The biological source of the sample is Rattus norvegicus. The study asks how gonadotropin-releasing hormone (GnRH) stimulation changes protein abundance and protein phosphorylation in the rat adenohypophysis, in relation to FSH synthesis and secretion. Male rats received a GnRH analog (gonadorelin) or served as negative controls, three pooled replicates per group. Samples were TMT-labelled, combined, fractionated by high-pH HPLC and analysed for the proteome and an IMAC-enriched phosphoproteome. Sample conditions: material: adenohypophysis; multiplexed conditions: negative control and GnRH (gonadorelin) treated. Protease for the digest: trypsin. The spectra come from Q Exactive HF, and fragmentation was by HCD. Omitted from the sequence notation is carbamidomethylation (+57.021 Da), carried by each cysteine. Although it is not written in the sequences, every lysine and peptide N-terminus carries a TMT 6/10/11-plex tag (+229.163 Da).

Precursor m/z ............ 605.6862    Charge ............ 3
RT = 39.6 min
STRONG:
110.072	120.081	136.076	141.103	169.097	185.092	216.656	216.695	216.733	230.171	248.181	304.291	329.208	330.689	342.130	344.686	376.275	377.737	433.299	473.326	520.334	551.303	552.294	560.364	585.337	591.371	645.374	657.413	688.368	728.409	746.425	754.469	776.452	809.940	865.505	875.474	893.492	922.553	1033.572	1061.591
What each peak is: 120.081: F immonium; 141.103: internal PA-CO; 169.097: internal PA; 185.092: internal PS; 230.171: whole tag; 329.208: y4 2+; 376.275: y1; 377.737: y5 2+; 473.326: y2; 560.364: y3; 645.374: b4; 657.413: y4; 728.409: b5-H2O; 746.425: b5; 754.469: y5; 875.474: b6-H2O; 893.492: b6; 922.553: y7; 1061.591: b8
Interpretation: ISSQTFPAPPSPK
Assignment confidence: 99%
Molecular formula: C78[13C]8H137N17[15N]2O23
Theoretical neutral mass: 1814.0344 Da
Intensity explained: 60%
Bond coverage: 8 of 12
From protein: ATP synthase F(0) complex subunit 8 (Mt-atp8, P11608)
Protein positions: 28-40
Neutral mass: 1814.037 Da
Order taken from the database: I1-Q4, P7-A8